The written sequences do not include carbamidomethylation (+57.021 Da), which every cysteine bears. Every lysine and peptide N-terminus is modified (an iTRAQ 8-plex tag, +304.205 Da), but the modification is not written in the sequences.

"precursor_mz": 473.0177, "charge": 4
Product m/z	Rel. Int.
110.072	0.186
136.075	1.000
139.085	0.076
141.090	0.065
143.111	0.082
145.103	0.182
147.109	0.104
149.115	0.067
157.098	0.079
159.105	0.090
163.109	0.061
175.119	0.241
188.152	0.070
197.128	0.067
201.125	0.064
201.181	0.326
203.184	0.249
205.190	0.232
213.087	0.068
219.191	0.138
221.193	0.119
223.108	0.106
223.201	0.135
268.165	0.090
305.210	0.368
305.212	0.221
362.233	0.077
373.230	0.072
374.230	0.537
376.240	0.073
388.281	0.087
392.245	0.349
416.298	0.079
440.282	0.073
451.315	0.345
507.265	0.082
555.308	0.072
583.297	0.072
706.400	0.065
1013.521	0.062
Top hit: SYQEELDKLR - highly likely
Modifications: only the fixed ones
Matched intensity: 29%
Protein: peptidylprolyl isomerase (FKBP15, A0ABI7XIA3)
Species: Felis catus
Residues the ladder does not order: Q3-L9
Peak identities: 136.075 (imm. Y), 175.119 (y1), 305.212 (cleaved tag), 392.245 (b1), 555.308 (b2)

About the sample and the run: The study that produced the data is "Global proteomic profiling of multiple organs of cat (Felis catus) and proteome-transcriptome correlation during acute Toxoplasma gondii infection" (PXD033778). Species: Felis catus. Proteolysis: trypsin. MS/MS acquired on TripleTOF 5600.